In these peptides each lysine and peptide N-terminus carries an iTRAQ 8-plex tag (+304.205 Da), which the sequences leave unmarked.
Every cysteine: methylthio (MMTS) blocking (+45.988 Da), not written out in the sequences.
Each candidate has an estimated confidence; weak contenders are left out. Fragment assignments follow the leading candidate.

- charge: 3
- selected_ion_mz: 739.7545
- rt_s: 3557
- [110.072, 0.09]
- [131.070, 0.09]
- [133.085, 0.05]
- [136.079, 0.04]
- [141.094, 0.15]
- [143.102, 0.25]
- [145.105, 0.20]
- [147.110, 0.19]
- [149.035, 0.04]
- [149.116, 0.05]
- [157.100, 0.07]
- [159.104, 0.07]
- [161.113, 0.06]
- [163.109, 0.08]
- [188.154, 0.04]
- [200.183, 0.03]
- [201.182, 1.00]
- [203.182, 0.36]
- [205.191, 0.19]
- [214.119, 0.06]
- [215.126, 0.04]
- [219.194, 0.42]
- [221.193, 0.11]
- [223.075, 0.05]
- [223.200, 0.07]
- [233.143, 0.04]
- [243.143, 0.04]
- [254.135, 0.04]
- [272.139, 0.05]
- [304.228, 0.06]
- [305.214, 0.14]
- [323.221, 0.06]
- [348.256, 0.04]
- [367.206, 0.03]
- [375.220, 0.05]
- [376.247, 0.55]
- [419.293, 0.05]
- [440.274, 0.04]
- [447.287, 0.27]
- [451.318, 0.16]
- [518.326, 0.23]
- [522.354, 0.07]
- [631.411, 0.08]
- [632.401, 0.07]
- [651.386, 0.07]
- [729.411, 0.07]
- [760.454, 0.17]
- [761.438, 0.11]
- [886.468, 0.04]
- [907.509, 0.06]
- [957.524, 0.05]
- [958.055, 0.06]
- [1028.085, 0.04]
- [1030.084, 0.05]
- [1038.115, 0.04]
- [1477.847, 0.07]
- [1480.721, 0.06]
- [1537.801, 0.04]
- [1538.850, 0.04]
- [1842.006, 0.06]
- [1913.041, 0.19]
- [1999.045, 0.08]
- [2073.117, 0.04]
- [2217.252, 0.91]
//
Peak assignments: 305.214 cleaved tag | 348.256 a(1) | 376.247 b(1) | 419.293 a(2) | 447.287 b(2) | 451.318 y(1) | 518.326 b(3) | 522.354 y(2) | 631.411 b(4) | 651.386 y(3) | 729.411 y(9)^2 | 760.454 b(5) | 907.509 b(6) | 1842.006 y(13) | 2217.252 parent
Suggested sequence: AAALEFLNRFEEAK, 99%
Modified residues: only the fixed ones | Elemental formula: C87[13C]14H161N25[15N]2O28 | Theoretical neutral mass: 2216.2415 Da | Error: +0.1 ppm | Explained intensity: 36% | Backbone bonds with an ion: 9 of 13 | Protein match: Stress-induced-phosphoprotein 1 (STIP1, P31948) | Residues: 79-92 | Residues whose order the peaks leave open: L7-E11

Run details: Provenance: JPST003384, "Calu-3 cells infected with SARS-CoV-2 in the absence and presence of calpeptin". The specimen is from Homo sapiens. The sample: strain: Calu-3; material: cells. The peptides come from proteins digested with trypsin. MS/MS acquired on TripleTOF 5600.